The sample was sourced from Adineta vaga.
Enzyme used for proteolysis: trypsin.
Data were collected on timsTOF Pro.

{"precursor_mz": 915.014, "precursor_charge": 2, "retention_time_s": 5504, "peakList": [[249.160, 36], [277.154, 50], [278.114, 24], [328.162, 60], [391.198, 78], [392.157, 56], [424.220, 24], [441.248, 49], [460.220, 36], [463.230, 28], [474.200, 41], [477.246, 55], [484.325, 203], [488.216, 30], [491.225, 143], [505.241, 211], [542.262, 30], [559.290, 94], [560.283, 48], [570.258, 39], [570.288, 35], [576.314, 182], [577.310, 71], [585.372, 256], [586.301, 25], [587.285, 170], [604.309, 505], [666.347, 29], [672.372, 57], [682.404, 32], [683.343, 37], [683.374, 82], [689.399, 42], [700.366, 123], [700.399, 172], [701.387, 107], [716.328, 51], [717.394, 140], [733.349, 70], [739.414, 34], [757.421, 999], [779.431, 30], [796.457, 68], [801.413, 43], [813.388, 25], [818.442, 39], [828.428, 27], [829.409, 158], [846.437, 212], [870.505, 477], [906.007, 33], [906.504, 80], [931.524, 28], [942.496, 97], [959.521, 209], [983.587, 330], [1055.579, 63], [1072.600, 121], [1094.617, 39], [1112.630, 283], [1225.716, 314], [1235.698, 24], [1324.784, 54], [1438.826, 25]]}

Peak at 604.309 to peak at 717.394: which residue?
Taking the difference yields 113.085, in agreement with leucine or isoleucine (L/I), residue mass 113.084.

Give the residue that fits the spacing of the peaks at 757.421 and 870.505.
Spacing 113.084 -> leucine or isoleucine (L/I), residue mass 113.084.

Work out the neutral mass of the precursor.
It is 1828.013 Da, since (m/z − 1.00728) × 2 gives that value.

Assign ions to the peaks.
484.325 = y4, 585.372 = y5, 700.399 = y6, 757.421 = y7, 870.505 = y8, 983.587 = y9, 1112.630 = y10, 1225.716 = y11, 1324.784 = y12, 1438.826 = y13, 277.154 = b2, 391.198 = b3, 505.241 = b4, 604.309 = b5, 717.394 = b6, 846.437 = b7, 959.521 = b8, 1072.600 = b9, 683.374 = y6-NH3, 739.414 = y7-H2O, 1094.617 = y10-H2O, 488.216 = b4-NH3, 586.301 = b5-H2O, 587.285 = b5-NH3, 700.366 = b6-NH3, 828.428 = b7-H2O, 829.409 = b7-NH3, 942.496 = b8-NH3, 1055.579 = b9-NH3, 249.160 = a2, 477.246 = a4, 576.314 = a5, 689.399 = a6, 818.442 = a7, 931.524 = a8, 906.007 = p-H2O^2+, 906.504 = p-NH3^2+, 278.114 = YN internal, 328.162 = NNV internal, 392.157 = YNN internal, 441.248 = NNVL internal, 491.225 = YNNV internal

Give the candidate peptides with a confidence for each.
IYNNVLELIGDTPLVR (99%)

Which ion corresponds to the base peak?
The ion at m/z 757.421 is y7, corresponding to the last 7 residues (GDTPLVR), charge 1+.

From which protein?
Cystathionine beta-synthase (EDS130_LOCUS18287, A0A814LM04, Adineta ricciae), residues 1126 to 1141 (not unique: other genes encoding it, 9).

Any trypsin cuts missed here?
Zero missed sites.

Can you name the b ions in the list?
b2, b3, b4, b5, b6, b7, b8 and b9.